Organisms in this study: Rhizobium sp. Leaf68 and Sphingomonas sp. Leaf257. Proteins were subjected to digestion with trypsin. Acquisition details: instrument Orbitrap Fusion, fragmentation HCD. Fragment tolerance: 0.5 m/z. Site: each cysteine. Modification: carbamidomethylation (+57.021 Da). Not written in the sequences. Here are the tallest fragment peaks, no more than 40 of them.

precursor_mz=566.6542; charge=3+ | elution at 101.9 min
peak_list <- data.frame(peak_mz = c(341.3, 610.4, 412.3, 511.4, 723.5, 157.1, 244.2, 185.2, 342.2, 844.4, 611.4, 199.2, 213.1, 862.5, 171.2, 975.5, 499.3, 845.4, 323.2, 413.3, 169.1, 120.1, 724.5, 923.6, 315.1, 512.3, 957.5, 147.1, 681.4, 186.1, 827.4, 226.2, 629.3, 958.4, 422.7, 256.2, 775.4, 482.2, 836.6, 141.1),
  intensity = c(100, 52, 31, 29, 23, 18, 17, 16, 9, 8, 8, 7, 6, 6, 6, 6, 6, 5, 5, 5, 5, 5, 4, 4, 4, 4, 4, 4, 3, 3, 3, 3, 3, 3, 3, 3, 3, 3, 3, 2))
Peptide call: ALANEFESLIVVAPPK
Confidence: high, 99%
Competing matches: none
Modified residues: none; Chemical formula: C79H128N18O23; Calculated mass: 1696.9400 Da; Precursor error: +0.5 ppm; Matched intensity: 88%; Bonds covered: 12 of 15; Neutral mass: 1696.941 Da; Stretches of unproven order: A1-L2, N4-E5, F6-E7
Peak labels:
imm(F) 120.1
y1 147.1
a2 157.1
y3²⁺ 171.2
b2 185.2
y2-H2O 226.2
y2 244.2
b3 256.2
y3-H2O 323.2
y3 341.3
y4 412.3
y4+i 413.3
b8-H2O²⁺ 422.7
b5-NH3 482.2
b5 499.3
y5 511.4
y5+i 512.3
y6 610.4
y6+i 611.4
b6-NH3 629.3
y7 723.5
y7+i 724.5
b7 775.4
y8 836.6
b8-H2O 844.4
b8 862.5
y9 923.6
b9-H2O 957.5
b9 975.5